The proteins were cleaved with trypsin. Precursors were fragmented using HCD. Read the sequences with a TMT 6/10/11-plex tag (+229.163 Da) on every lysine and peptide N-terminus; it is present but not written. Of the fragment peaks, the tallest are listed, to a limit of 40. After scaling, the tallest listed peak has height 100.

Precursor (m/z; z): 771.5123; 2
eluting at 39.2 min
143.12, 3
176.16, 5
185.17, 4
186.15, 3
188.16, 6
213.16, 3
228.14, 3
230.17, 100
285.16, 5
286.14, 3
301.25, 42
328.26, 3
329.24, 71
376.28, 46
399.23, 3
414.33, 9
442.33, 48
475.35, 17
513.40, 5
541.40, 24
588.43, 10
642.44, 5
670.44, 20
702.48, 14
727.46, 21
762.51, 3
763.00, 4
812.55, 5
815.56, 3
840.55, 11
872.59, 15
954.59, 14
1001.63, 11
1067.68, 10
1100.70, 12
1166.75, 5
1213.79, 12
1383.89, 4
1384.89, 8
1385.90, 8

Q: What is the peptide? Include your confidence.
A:
1. VIVEGINLVK: very high, 99%

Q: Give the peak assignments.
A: 185.17 [internal-IV-CO] | 213.16 [internal-IV] | 228.14 [internal-IN] | 230.17 [intact tag] | 285.16 [internal-GIN] | 286.14 [internal-VEG] | 301.25 [a1] | 329.24 [b1] | 376.28 [y1] | 399.23 [internal-IVEG] | 414.33 [a2] | 442.33 [b2] | 475.35 [y2] | 513.40 [a3] | 541.40 [b3] | 588.43 [y3] | 642.44 [a4] | 670.44 [b4] | 702.48 [y4] | 727.46 [b5] | 762.51 [precursor-H2O(2+)] | 763.00 [precursor-NH3(2+)] | 812.55 [a6] | 815.56 [y5] | 840.55 [b6] | 872.59 [y6] | 954.59 [b7] | 1001.63 [y7] | 1067.68 [b8] | 1100.70 [y8] | 1166.75 [b9] | 1213.79 [y9]